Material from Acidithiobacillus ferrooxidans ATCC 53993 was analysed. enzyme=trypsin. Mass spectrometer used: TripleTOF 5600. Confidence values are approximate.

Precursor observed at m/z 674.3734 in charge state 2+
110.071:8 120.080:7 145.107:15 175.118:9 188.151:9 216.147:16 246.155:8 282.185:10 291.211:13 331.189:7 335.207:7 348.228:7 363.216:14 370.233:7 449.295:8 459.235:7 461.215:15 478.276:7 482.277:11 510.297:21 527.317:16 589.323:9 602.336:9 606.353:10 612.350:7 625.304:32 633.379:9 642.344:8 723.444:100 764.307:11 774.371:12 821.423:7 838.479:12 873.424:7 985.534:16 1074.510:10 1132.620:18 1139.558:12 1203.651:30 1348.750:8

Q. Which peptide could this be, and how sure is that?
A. [iTRAQ4plex]-AFFDPVPAIAR
Estimated probability: 99%
Could also be: none in contention

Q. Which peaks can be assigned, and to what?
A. 723.44 (y7), 625.30 (b4), 510.30 (y5-NH3), 1132.62 (y10), 985.53 (y9), 216.15 (b1), 363.22 (b2), 838.48 (y8), 188.15 (a1), 175.12 (y1), 246.16 (y2), 821.42 (b6), 120.08 (immonium F)